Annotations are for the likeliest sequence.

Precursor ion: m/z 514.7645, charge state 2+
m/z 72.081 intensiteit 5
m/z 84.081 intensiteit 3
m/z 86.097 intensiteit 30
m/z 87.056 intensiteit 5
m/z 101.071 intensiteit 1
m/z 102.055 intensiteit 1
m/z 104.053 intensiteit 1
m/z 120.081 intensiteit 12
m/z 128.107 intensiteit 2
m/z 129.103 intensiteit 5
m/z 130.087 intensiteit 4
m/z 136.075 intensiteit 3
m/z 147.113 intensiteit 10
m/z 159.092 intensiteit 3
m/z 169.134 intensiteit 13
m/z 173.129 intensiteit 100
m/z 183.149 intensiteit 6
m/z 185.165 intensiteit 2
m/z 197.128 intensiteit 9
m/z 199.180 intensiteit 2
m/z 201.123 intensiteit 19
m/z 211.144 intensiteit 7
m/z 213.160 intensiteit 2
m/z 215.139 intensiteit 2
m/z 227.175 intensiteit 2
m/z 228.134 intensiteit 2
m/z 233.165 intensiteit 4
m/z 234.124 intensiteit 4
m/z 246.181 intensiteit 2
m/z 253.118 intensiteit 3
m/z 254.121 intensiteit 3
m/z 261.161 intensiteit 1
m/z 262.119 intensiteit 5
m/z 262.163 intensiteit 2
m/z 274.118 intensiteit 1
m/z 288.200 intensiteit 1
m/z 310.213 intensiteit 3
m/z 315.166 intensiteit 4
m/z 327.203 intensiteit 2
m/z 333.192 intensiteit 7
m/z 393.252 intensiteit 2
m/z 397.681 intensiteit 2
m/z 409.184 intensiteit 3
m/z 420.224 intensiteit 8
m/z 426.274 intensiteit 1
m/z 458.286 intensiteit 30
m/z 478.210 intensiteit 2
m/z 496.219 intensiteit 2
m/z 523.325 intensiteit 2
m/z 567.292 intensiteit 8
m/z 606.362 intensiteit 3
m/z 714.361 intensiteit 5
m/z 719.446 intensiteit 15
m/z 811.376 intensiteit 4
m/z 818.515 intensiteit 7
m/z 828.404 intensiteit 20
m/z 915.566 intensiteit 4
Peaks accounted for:
- imm. K-17, 84.081
- imm. L/I, 86.097
- imm. N, 87.056
- imm. F, 120.081
- y1-18, 129.103
- y1-17, 130.087
- y1, 147.113
- imm. W, 159.092
- a2, 173.129
- b2, 201.123
- internal IN, 228.134
- internal NF-28, 234.124
- internal NF, 262.119
- internal SW, 274.118
- b3, 315.166
- y2, 333.192
- internal NFF, 409.184
- y3, 420.224
- internal NFFS, 496.219
- y4, 567.292
- y5, 714.361
- y6-17, 811.376
- y6, 828.404
Candidate peptides: {"SINFFSWK": "secure, 99%"}
Elemental formula: C51H69N11O12
Calculated monoisotopic mass: 1027.5127 Da
Precursor error: +1.7 ppm
Intensity explained: 64%
Bonds covered: 6 of 7
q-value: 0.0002
Organism: Psylliodes chrysocephalus
Observed mass: 1027.514 Da

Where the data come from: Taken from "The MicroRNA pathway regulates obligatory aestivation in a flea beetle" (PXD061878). The sample was sourced from Psylliodes chrysocephalus. Sample details: material: whole body, adult females (pool of 4). Enzymatic digestion was performed using trypsin. Acquisition: HCD on Q Exactive.